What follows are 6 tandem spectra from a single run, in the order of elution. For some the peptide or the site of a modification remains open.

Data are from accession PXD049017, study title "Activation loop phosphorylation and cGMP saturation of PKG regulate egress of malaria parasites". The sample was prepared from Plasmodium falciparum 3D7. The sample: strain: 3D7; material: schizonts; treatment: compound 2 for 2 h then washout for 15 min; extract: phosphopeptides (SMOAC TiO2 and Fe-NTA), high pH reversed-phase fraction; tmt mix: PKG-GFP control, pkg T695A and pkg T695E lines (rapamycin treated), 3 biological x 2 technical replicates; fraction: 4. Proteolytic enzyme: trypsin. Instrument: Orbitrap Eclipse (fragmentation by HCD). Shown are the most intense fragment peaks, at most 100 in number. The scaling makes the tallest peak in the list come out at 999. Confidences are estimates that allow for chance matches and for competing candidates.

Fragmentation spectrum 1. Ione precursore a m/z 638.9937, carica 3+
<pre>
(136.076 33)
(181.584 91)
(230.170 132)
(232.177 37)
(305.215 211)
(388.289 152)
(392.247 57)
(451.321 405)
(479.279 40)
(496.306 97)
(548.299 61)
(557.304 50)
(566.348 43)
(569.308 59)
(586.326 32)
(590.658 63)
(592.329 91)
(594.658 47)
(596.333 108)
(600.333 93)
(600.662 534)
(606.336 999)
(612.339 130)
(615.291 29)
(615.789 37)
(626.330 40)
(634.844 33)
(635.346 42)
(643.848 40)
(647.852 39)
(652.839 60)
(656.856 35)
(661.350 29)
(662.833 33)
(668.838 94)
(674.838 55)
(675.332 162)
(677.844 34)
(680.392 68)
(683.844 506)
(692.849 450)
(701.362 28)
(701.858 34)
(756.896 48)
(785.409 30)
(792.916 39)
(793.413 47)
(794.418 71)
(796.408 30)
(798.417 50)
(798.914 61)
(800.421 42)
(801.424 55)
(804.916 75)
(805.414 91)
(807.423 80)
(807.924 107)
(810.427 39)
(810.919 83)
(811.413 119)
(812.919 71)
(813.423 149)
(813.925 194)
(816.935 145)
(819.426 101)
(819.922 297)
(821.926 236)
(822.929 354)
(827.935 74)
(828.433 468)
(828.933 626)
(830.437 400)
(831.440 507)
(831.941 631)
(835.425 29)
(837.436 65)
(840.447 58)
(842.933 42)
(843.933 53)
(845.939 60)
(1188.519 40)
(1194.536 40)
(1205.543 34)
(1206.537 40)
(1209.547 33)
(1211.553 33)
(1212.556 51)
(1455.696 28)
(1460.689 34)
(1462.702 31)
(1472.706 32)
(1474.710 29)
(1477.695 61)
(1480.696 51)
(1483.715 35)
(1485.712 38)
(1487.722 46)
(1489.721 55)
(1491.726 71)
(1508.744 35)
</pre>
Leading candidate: (+304.21)-SSS(+79.97)RNYRNDK(+304.21) (prob. 90%); alternatively (+304.21)-SS(+79.97)SRNYRNDK(+304.21) (prob. 5%)
The peaks do not settle the modification site.
Taxon: Plasmodium falciparum
Annotated peaks, assuming the first: imm Y = 136.076, intact tag = 305.215, b1 = 392.247, y1 = 451.321, b2 = 479.279, b3-H3PO4 = 548.299, y6(2+) = 557.304, y2 = 566.348, b7-H3PO4(2+) = 569.308, parent-H3PO4(3+) = 606.336, b8-H3PO4(2+) = 626.330, y3 = 680.392, b9-H3PO4(2+) = 683.844

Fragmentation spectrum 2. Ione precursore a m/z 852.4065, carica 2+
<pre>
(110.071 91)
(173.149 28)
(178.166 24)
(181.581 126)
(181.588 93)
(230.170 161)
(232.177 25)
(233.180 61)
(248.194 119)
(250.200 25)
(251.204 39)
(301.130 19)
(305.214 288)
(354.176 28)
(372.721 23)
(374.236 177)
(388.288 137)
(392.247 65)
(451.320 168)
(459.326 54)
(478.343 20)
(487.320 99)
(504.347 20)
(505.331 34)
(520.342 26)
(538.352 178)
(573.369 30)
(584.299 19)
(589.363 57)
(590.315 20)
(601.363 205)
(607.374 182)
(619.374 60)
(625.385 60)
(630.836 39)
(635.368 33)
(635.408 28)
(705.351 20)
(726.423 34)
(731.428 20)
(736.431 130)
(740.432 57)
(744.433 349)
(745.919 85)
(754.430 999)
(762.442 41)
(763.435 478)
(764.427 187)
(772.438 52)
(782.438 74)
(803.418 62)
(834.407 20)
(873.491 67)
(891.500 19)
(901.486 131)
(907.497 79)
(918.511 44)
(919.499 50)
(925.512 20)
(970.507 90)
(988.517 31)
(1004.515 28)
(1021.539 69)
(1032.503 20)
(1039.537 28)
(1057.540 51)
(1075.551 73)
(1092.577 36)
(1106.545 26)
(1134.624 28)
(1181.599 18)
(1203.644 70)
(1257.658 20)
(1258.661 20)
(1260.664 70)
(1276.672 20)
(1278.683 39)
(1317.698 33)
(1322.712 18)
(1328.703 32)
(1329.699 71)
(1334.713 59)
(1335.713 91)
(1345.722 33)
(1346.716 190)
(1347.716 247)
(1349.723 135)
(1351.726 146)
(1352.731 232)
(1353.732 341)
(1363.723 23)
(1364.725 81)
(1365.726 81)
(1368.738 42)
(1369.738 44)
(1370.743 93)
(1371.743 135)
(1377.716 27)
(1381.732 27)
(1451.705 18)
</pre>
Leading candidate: (+304.21)-S(+79.97)LNYHS(+79.97)SK(+304.21) (prob. 85%); alternatively (+304.21)-S(+79.97)LNYHSS(+79.97)K(+304.21) (prob. 15%)
The peaks do not settle the modification site.
Taxon: Plasmodium falciparum
Annotated peaks, assuming the first: imm H = 110.071, intact tag = 305.214, y4-H3PO4(2+) = 372.721, y1 = 451.320, b2-H3PO4 = 487.320, y2-H2O = 520.342, y2 = 538.352, b3-H3PO4 = 601.363, y3-H3PO4 = 607.374, y3 = 705.351, y4-H3PO4 = 744.433, b4-H3PO4 = 764.427, parent-H3PO4(2+) = 803.418, b5-H3PO4 = 901.486, y5-H3PO4 = 907.497, y6-H3PO4 = 1021.539, y7-H3PO4 = 1134.624

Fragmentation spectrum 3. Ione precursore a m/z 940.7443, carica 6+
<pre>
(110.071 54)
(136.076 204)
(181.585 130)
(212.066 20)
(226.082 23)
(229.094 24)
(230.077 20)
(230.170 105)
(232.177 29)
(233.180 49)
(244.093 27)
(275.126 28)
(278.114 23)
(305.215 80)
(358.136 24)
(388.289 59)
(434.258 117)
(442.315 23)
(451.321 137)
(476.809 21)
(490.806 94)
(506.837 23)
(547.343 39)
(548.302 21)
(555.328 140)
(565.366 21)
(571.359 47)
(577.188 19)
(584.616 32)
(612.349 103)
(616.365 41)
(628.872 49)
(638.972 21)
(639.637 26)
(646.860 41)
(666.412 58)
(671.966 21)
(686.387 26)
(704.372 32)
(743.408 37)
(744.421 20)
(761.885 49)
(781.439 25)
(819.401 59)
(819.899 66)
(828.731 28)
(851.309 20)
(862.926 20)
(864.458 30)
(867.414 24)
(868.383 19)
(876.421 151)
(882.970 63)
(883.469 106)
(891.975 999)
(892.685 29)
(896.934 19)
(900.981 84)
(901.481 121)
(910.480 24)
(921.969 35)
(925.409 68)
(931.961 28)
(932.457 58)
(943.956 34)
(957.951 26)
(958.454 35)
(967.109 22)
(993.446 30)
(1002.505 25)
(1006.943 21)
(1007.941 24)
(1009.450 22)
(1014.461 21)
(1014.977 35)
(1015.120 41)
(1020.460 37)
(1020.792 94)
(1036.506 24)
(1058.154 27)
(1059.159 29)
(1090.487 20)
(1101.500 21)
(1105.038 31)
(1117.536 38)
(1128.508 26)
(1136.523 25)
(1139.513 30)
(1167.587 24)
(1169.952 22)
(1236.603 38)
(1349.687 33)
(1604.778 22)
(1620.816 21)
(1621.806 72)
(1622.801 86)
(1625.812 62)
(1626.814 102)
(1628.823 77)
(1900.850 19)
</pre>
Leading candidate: (+304.21)-ENK(+304.21)ENS(+79.97)DDDNYNNEIYS(+79.97)DNDHHHNDDNQNDDEEK(+304.21)K(+304.21) (prob. 65%); alternatively (+304.21)-ENK(+304.21)ENS(+79.97)DDDNYNNEIY(+79.97)SDNDHHHNDDNQNDDEEK(+304.21)K(+304.21) (prob. 35%)
The peaks do not settle the modification site.
Taxon: Plasmodium falciparum
Annotated peaks, assuming the first: imm H = 110.071, imm Y = 136.076, intact tag = 305.215, internal NNE = 358.136, b1 = 434.258, y2(2+) = 442.315, y1 = 451.321, b3(2+) = 490.806, y3(2+) = 506.837, b2 = 548.302, b4(2+) = 555.328, y4(2+) = 571.359, b5(2+) = 612.349, y5(2+) = 628.872, b6-H3PO4(2+) = 646.860, y6(2+) = 686.387, b7-H3PO4(2+) = 704.372, y7(2+) = 743.408, b8-H3PO4(2+) = 761.885, b9-H3PO4(2+) = 819.401, b9-H3PO4(2+) isotope = 819.899, y9(2+) = 864.458, b9(2+) = 868.383, b10-H3PO4(2+) = 876.421, y10(2+) = 921.969, b10(2+) = 925.409, b11-H3PO4(2+) = 957.951, b11-H3PO4(2+) isotope = 958.454, b11(2+) = 1006.943, b12-H3PO4(2+) = 1014.977, y12(2+) = 1036.506, y13(2+) = 1105.038, b14-H3PO4(2+) = 1136.523

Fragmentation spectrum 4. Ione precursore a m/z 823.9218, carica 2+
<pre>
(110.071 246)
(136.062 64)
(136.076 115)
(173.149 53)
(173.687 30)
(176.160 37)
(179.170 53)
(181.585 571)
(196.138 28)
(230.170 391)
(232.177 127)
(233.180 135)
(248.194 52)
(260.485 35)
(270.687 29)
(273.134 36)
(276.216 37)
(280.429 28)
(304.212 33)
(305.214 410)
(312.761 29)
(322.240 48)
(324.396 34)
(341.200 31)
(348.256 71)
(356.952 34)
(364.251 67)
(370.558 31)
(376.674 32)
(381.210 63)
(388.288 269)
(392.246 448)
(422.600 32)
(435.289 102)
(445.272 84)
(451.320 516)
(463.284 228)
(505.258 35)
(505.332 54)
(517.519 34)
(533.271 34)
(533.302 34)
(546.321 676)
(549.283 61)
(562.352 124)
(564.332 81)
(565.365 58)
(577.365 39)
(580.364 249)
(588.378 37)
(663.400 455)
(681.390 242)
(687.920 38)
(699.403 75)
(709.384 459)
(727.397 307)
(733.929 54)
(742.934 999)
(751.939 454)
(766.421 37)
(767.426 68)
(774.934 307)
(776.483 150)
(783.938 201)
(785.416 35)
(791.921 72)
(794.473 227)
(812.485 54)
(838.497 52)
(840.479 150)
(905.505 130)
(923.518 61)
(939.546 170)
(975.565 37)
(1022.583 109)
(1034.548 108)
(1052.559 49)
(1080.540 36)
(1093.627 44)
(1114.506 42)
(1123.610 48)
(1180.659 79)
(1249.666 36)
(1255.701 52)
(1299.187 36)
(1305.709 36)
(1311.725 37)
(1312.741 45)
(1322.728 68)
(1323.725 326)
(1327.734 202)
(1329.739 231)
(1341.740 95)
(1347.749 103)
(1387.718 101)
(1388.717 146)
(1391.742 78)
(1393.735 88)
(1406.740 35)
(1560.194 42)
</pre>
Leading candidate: (+304.21)-SAT(+79.97)YIM(+15.99)EK(+304.21) (prob. 95%)
Taxon: Plasmodium falciparum
Annotated peaks: imm Y = 136.076, intact tag = 305.214, a1 = 364.251, b1 = 392.246, a2 = 435.289, b2-H2O = 445.272, y1 = 451.320, b2 = 463.284, b3-H3PO4 = 546.321, y2-H2O = 562.352, y2 = 580.364, y3-CH4SO = 663.400, b4-H3PO4 = 709.384, y3 = 727.397, parent-H3PO4(2+) = 774.934, y4-CH4SO = 776.483, parent-CH4SO(2+) = 791.921, y4 = 840.479, y5-CH4SO = 939.546

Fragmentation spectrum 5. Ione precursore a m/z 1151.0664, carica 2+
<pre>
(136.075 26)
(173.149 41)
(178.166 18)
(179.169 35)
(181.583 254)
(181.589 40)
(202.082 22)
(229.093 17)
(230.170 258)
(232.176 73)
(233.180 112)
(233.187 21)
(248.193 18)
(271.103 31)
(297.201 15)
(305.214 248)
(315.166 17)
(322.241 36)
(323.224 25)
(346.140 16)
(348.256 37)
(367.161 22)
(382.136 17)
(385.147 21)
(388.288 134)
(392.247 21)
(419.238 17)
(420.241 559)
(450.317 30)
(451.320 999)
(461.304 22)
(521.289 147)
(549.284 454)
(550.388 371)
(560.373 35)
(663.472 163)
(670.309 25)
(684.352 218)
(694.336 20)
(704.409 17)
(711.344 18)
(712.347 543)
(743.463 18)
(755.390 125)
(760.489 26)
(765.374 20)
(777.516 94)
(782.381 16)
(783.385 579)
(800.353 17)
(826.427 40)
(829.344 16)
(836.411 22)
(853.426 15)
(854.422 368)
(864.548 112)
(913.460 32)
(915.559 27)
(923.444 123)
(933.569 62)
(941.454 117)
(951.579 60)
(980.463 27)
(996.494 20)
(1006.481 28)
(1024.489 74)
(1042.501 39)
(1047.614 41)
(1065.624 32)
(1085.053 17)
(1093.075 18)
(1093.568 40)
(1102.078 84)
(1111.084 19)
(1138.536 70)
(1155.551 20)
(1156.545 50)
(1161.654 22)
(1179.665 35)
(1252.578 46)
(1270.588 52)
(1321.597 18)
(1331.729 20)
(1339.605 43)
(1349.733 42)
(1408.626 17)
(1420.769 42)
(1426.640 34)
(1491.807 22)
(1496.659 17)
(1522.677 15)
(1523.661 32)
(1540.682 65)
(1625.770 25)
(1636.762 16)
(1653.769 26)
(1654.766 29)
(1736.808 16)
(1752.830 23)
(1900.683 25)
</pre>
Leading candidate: (+304.21)-DEYAASTNNS(+79.97)SNLVK(+304.21) (prob. 85%); alternatively (+304.21)-DEYAAST(+79.97)NNSSNLVK(+304.21) (prob. 10%)
The peaks do not settle the modification site.
Taxon: Plasmodium falciparum
Annotated peaks, assuming the first: imm Y = 136.075, internal SN = 202.082, internal NN = 229.093, intact tag = 305.214, internal SNL = 315.166, a1 = 392.247, b1 = 420.241, y1 = 451.320, a2 = 521.289, b2 = 549.284, y2 = 550.388, y3 = 663.472, a3 = 684.352, b3-H2O = 694.336, b3 = 712.347, a4 = 755.390, y4-NH3 = 760.489, b4-H2O = 765.374, y4 = 777.516, b4 = 783.385, a5 = 826.427, b5-H2O = 836.411, b5 = 854.422, y5 = 864.548, a6 = 913.460, b6-H2O = 923.444, y6-H3PO4 = 933.569, b6 = 941.454, b7-H2O = 1024.489, b7 = 1042.501, y7-H3PO4 = 1047.614, parent-H3PO4(2+) = 1102.078, b8-H2O = 1138.536, b8 = 1156.545, y8-H3PO4 = 1161.654, b9-H2O = 1252.578, b9 = 1270.588, b10-H3PO4 = 1339.605, y10-H3PO4 = 1349.733, y11-H3PO4 = 1420.769, b11-H3PO4 = 1426.640, y12-H3PO4 = 1491.807, b12-H3PO4 = 1540.682, b13-H3PO4 = 1653.769, b13-H3PO4 isotope = 1654.766

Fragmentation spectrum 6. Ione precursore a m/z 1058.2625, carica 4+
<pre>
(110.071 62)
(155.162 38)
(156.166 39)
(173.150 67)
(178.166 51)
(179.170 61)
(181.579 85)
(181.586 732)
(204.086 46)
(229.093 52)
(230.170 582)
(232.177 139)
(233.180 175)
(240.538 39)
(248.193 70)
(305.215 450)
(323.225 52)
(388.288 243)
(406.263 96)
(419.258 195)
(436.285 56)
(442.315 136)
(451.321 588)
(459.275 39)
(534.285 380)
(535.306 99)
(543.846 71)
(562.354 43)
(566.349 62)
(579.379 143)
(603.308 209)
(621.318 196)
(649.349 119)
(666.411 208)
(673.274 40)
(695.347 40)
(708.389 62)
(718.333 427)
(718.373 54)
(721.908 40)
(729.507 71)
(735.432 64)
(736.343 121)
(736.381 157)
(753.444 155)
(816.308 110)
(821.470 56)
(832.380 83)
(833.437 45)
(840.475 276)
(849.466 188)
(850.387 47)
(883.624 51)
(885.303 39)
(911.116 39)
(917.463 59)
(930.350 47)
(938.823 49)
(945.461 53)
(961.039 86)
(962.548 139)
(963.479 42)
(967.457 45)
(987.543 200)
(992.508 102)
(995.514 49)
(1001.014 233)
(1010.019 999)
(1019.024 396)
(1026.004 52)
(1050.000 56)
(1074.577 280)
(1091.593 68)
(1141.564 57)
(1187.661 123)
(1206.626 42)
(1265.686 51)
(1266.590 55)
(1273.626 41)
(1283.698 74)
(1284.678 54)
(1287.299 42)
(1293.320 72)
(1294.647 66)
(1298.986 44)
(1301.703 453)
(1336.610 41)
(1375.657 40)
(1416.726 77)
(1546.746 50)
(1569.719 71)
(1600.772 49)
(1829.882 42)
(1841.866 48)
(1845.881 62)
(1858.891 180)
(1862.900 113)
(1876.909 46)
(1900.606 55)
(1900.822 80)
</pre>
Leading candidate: (+304.21)-TENSLLENNS(+79.97)NENK(+304.21)S(+79.97)ETDNENSDK(+304.21)K(+304.21) (prob. 45%); alternatively (+304.21)-TENSLLENNS(+79.97)NENK(+304.21)SET(+79.97)DNENSDK(+304.21)K(+304.21) (prob. 20%); alternatively (+304.21)-TENSLLENNSNENK(+304.21)S(+79.97)ET(+79.97)DNENSDK(+304.21)K(+304.21) (prob. 15%)
The peaks do not settle the modification site.
Taxon: Plasmodium falciparum
Annotated peaks, assuming the first: intact tag = 305.215, b1 = 406.263, y2(2+) = 442.315, y1 = 451.321, b2 = 535.306, b3 = 649.349, a4 = 708.389, b4-H2O = 718.373, y7(2+) = 721.908, b4 = 736.381, a5 = 821.470, b5 = 849.466, y2 = 883.624, b6 = 962.548, b7 = 1091.593